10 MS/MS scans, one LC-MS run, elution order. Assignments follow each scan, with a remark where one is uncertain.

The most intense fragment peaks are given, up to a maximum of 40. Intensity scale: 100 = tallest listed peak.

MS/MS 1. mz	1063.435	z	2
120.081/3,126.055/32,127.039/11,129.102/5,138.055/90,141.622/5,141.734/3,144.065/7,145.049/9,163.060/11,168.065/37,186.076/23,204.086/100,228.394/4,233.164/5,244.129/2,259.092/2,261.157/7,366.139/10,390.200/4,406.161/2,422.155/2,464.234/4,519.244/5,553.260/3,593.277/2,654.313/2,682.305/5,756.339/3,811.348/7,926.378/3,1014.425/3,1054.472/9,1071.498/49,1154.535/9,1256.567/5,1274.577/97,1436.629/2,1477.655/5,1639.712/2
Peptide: LFEEYEN[Glycan:HexNAc2Hex4]K, very likely
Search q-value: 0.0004
Peak assignments:
120.081/3 <imm(F)>,126.055/32 <?>,127.039/11 <?>,129.102/5 <y1-H2O>,138.055/90 <ox HexNAc fragment>,141.622/5 <?>,141.734/3 <?>,144.065/7 <ox HexNAc fragment>,145.049/9 <?>,163.060/11 <?>,168.065/37 <ox HexNAc-2H2O>,186.076/23 <ox HexNAc-H2O>,204.086/100 <ox HexNAc>,228.394/4 <?>,233.164/5 <a2>,244.129/2 <y2-NH3>,259.092/2 <int. EE>,261.157/7 <b2>,366.139/10 <ox HexHexNAc>,390.200/4 <b3>,406.161/2 <int. FEE>,422.155/2 <int. EEY>,464.234/4 <?>,519.244/5 <b4>,553.260/3 <y4>,593.277/2 <?>,654.313/2 <a5>,682.305/5 <b5>,756.339/3 <?>,811.348/7 <b6>,926.378/3 <?>,1014.425/3 <?>,1054.472/9 <?>,1071.498/49 <Y0>,1154.535/9 <?>,1256.567/5 <?>,1274.577/97 <Y1>,1436.629/2 <?>,1477.655/5 <Y2>,1639.712/2 <Y3>

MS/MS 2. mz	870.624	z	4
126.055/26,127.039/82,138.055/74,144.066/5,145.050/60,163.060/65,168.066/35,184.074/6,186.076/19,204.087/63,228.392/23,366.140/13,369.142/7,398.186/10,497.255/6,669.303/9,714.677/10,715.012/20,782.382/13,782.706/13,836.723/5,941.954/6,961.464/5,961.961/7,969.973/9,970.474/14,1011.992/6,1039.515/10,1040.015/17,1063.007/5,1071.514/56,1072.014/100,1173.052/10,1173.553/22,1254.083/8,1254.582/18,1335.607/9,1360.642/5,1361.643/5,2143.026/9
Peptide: M[Oxidation]IHVGDLPFHN[Glycan:HexNAc2Hex7]GTEVEK, very likely
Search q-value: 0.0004
Peak assignments:
126.055/26 <?>,127.039/82 <?>,138.055/74 <ox HexNAc fragment>,144.066/5 <ox HexNAc fragment>,145.050/60 <?>,163.060/65 <?>,168.066/35 <ox HexNAc-2H2O>,184.074/6 <?>,186.076/19 <ox HexNAc-H2O>,204.087/63 <ox HexNAc>,228.392/23 <?>,366.140/13 <ox HexHexNAc>,369.142/7 <?>,398.186/10 <b3>,497.255/6 <b4>,669.303/9 <b6>,714.677/10 <Y1+++>,715.012/20 <Y1+++ M+1>,782.382/13 <b7>,782.706/13 <?>,836.723/5 <?>,941.954/6 <?>,961.464/5 <?>,961.961/7 <?>,969.973/9 <Y0++>,970.474/14 <Y0++ M+1>,1011.992/6 <?>,1039.515/10 <?>,1040.015/17 <?>,1063.007/5 <?>,1071.514/56 <Y1++>,1072.014/100 <Y1++ M+1>,1173.052/10 <Y2++>,1173.553/22 <Y2++ M+1>,1254.083/8 <Y3++>,1254.582/18 <Y3++ M+1>,1335.607/9 <?>,1360.642/5 <?>,1361.643/5 <?>,2143.026/9 <?>

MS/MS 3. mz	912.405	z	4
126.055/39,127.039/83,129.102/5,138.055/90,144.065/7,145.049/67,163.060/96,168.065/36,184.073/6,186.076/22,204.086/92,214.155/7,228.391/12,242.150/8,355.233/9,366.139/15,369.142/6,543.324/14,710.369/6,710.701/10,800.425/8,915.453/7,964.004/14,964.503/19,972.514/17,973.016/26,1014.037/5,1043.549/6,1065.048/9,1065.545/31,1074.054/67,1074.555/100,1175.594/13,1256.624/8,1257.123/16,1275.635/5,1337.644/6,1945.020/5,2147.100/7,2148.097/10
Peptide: QLLVN[Glycan:HexNAc2Hex8]TTMKDEQPLTGR, very likely
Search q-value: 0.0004
Peak assignments:
126.055/39 <?>,127.039/83 <?>,129.102/5 <?>,138.055/90 <ox HexNAc fragment>,144.065/7 <ox HexNAc fragment>,145.049/67 <?>,163.060/96 <?>,168.065/36 <ox HexNAc-2H2O>,184.073/6 <?>,186.076/22 <ox HexNAc-H2O>,204.086/92 <ox HexNAc>,214.155/7 <a2>,228.391/12 <?>,242.150/8 <b2>,355.233/9 <b3>,366.139/15 <ox HexHexNAc>,369.142/6 <?>,543.324/14 <y5>,710.369/6 <?>,710.701/10 <?>,800.425/8 <y7>,915.453/7 <y8>,964.004/14 <?>,964.503/19 <?>,972.514/17 <Y0++>,973.016/26 <Y0++ M+1>,1014.037/5 <?>,1043.549/6 <y9>,1065.048/9 <?>,1065.545/31 <?>,1074.054/67 <Y1++>,1074.555/100 <Y1++ M+1>,1175.594/13 <Y2++>,1256.624/8 <b11-NH3>,1257.123/16 <?>,1275.635/5 <y11>,1337.644/6 <Y4++>,1945.020/5 <?>,2147.100/7 <Y1>,2148.097/10 <Y1 M+1>

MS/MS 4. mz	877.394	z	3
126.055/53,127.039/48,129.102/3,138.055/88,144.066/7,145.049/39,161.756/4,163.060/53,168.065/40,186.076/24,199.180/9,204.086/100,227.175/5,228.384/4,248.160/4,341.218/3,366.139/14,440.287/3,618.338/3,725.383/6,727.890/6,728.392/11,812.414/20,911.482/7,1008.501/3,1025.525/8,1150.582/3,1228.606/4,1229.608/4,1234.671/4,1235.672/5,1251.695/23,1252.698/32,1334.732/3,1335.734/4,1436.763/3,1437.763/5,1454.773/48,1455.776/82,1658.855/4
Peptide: LLN[Glycan:HexNAc2Hex6]VSSNYLTK, very likely
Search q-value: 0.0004
Peak assignments:
126.055/53 <?>,127.039/48 <?>,129.102/3 <y1-H2O>,138.055/88 <ox HexNAc fragment>,144.066/7 <ox HexNAc fragment>,145.049/39 <?>,161.756/4 <?>,163.060/53 <?>,168.065/40 <ox HexNAc-2H2O>,186.076/24 <ox HexNAc-H2O>,199.180/9 <a2>,204.086/100 <ox HexNAc>,227.175/5 <b2>,228.384/4 <?>,248.160/4 <y2>,341.218/3 <b3>,366.139/14 <ox HexHexNAc>,440.287/3 <b4>,618.338/3 <?>,725.383/6 <y6>,727.890/6 <Y1++>,728.392/11 <b7>,812.414/20 <y7>,911.482/7 <y8>,1008.501/3 <y9-NH3>,1025.525/8 <y9>,1150.582/3 <?>,1228.606/4 <?>,1229.608/4 <?>,1234.671/4 <?>,1235.672/5 <?>,1251.695/23 <Y0>,1252.698/32 <Y0 M+1>,1334.732/3 <?>,1335.734/4 <?>,1436.763/3 <?>,1437.763/5 <?>,1454.773/48 <Y1>,1455.776/82 <Y1 M+1>,1658.855/4 <?>

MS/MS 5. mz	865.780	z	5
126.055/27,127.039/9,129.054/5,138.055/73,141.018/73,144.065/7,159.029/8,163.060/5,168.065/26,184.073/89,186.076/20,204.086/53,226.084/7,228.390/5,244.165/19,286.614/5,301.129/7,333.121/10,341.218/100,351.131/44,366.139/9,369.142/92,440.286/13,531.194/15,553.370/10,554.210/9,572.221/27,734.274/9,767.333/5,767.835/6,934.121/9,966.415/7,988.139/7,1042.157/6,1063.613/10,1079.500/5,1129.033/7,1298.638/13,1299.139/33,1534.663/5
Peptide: no confident match

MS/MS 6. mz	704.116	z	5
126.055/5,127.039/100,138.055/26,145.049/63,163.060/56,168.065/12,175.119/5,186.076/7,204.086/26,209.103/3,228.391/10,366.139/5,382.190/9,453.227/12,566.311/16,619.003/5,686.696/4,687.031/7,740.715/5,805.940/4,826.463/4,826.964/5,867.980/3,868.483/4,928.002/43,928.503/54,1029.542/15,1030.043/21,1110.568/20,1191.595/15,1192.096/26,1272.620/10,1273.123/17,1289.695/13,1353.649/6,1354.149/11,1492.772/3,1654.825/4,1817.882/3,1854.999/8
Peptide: MLHALPHIN[Glycan:HexNAc2Hex9]VTLHR, very likely
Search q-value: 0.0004
Peak assignments:
126.055/5 <?>,127.039/100 <?>,138.055/26 <ox HexNAc fragment>,145.049/63 <?>,163.060/56 <?>,168.065/12 <ox HexNAc-2H2O>,175.119/5 <y1>,186.076/7 <ox HexNAc-H2O>,204.086/26 <ox HexNAc>,209.103/3 <?>,228.391/10 <?>,366.139/5 <ox HexHexNAc>,382.190/9 <b3>,453.227/12 <b4>,566.311/16 <b5>,619.003/5 <Y1+++>,686.696/4 <Y2+++>,687.031/7 <Y2+++ M+1>,740.715/5 <Y3+++>,805.940/4 <?>,826.463/4 <Y0++>,826.964/5 <Y0++ M+1>,867.980/3 <?>,868.483/4 <?>,928.002/43 <Y1++>,928.503/54 <Y1++ M+1>,1029.542/15 <Y2++>,1030.043/21 <Y2++ M+1>,1110.568/20 <Y3++>,1191.595/15 <Y4++>,1192.096/26 <Y4++ M+1>,1272.620/10 <Y5++>,1273.123/17 <Y5++ M+1>,1289.695/13 <?>,1353.649/6 <?>,1354.149/11 <?>,1492.772/3 <?>,1654.825/4 <?>,1817.882/3 <?>,1854.999/8 <Y1>

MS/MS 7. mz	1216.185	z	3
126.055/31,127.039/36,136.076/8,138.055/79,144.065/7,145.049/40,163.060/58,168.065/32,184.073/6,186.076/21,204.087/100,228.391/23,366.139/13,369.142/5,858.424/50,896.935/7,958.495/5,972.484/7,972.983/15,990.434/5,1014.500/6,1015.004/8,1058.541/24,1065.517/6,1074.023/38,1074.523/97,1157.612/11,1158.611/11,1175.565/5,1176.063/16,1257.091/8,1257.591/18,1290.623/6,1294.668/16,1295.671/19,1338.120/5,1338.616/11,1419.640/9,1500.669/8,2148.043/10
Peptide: YN[Glycan:HexNAc2Hex8]VC[Carbamidomethyl]IHVTVPGAAVQC[Carbamidomethyl]R, very likely
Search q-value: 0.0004
Peak assignments:
126.055/31 <?>,127.039/36 <?>,136.076/8 <imm(Y)>,138.055/79 <ox HexNAc fragment>,144.065/7 <ox HexNAc fragment>,145.049/40 <?>,163.060/58 <?>,168.065/32 <ox HexNAc-2H2O>,184.073/6 <?>,186.076/21 <ox HexNAc-H2O>,204.087/100 <ox HexNAc>,228.391/23 <?>,366.139/13 <ox HexHexNAc>,369.142/5 <?>,858.424/50 <y8>,896.935/7 <?>,958.495/5 <?>,972.484/7 <Y0++>,972.983/15 <Y0++ M+1>,990.434/5 <?>,1014.500/6 <?>,1015.004/8 <?>,1058.541/24 <y10>,1065.517/6 <?>,1074.023/38 <Y1++>,1074.523/97 <?>,1157.612/11 <y11>,1158.611/11 <y11 M+1>,1175.565/5 <Y2++>,1176.063/16 <?>,1257.091/8 <?>,1257.591/18 <?>,1290.623/6 <?>,1294.668/16 <y12>,1295.671/19 <y12 M+1>,1338.120/5 <?>,1338.616/11 <?>,1419.640/9 <?>,1500.669/8 <?>,2148.043/10 <?>

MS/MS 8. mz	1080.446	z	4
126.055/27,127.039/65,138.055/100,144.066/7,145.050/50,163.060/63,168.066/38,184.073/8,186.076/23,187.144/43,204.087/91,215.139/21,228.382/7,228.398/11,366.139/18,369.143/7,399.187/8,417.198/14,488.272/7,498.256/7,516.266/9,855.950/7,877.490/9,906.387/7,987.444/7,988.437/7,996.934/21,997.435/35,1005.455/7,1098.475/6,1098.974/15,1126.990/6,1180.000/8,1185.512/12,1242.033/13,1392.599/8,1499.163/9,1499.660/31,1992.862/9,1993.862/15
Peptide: no confident match

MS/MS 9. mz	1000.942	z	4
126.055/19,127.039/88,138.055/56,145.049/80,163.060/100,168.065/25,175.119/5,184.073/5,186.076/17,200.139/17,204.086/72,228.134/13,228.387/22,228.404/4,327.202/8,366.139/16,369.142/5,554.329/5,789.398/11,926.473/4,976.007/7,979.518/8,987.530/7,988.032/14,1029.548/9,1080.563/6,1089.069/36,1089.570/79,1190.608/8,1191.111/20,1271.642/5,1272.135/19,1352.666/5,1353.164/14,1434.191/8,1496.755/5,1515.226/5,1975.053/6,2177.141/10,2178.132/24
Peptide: NLVNLQYLN[Glycan:HexNAc2Hex10]ISHNYIR, very likely
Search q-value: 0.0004
Peak assignments:
126.055/19 <?>,127.039/88 <?>,138.055/56 <ox HexNAc fragment>,145.049/80 <?>,163.060/100 <?>,168.065/25 <ox HexNAc-2H2O>,175.119/5 <y1>,184.073/5 <?>,186.076/17 <ox HexNAc-H2O>,200.139/17 <a2>,204.086/72 <ox HexNAc>,228.134/13 <b2>,228.387/22 <?>,228.404/4 <?>,327.202/8 <b3>,366.139/16 <ox HexHexNAc>,369.142/5 <?>,554.329/5 <b5>,789.398/11 <y6>,926.473/4 <?>,976.007/7 <?>,979.518/8 <?>,987.530/7 <Y0++>,988.032/14 <Y0++ M+1>,1029.548/9 <?>,1080.563/6 <?>,1089.069/36 <Y1++>,1089.570/79 <Y1++ M+1>,1190.608/8 <Y2++>,1191.111/20 <Y2++ M+1>,1271.642/5 <Y3++>,1272.135/19 <?>,1352.666/5 <Y4++>,1353.164/14 <Y4++ M+1>,1434.191/8 <?>,1496.755/5 <?>,1515.226/5 <?>,1975.053/6 <?>,2177.141/10 <Y1>,2178.132/24 <Y1 M+1>

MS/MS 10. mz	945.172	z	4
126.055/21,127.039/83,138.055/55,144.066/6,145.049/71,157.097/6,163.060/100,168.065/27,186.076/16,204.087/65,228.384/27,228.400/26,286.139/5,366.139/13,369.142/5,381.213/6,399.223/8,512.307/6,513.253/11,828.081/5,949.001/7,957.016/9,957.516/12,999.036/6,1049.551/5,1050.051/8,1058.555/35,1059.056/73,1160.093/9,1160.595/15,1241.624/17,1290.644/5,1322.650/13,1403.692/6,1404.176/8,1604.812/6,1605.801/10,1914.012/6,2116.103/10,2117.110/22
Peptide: SPTLLSNLTFLNVSHNR + an N-glycan of composition HexNAc2Hex9 (+1864.634 Da) (site open), very likely
Peak assignments:
126.055/21 <?>,127.039/83 <?>,138.055/55 <ox HexNAc fragment>,144.066/6 <ox HexNAc fragment>,145.049/71 <?>,157.097/6 <a2>,163.060/100 <?>,168.065/27 <ox HexNAc-2H2O>,186.076/16 <ox HexNAc-H2O>,204.087/65 <ox HexNAc>,228.384/27 <?>,228.400/26 <?>,286.139/5 <b3>,366.139/13 <ox HexHexNAc>,369.142/5 <?>,381.213/6 <b4-H2O>,399.223/8 <b4>,512.307/6 <b5>,513.253/11 <y4>,828.081/5 <?>,949.001/7 <?>,957.016/9 <Y0++>,957.516/12 <Y0++ M+1>,999.036/6 <?>,1049.551/5 <?>,1050.051/8 <?>,1058.555/35 <Y1++>,1059.056/73 <Y1++ M+1>,1160.093/9 <Y2++>,1160.595/15 <Y2++ M+1>,1241.624/17 <?>,1290.644/5 <?>,1322.650/13 <?>,1403.692/6 <?>,1404.176/8 <?>,1604.812/6 <?>,1605.801/10 <?>,1914.012/6 <?>,2116.103/10 <Y1>,2117.110/22 <Y1 M+1>

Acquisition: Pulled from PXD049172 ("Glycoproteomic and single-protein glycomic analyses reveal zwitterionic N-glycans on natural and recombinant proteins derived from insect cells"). The study covers Spodoptera frugiperda and Trichoplusia ni. Sf9 cells grown 4 days in plain IPL-41 medium, lysed in urea, reduced, alkylated and trypsin-digested; C18-SPE cleanup, then IP-HILIC (TSK-Amide 80) glycopeptide fractionation; data-dependent nanoLC-ESI-MS/MS on an Orbitrap Exploris 480. Experimental condition: strain: Sf9; material: whole cell lysate; medium: IPL-41 medium without additives; time: 4 days; extract: tryptic glycopeptides, IP-HILIC enriched; fraction: IP-HILIC fraction 35. Proteolysis was carried out with trypsin. MS instrument: Orbitrap Exploris 480.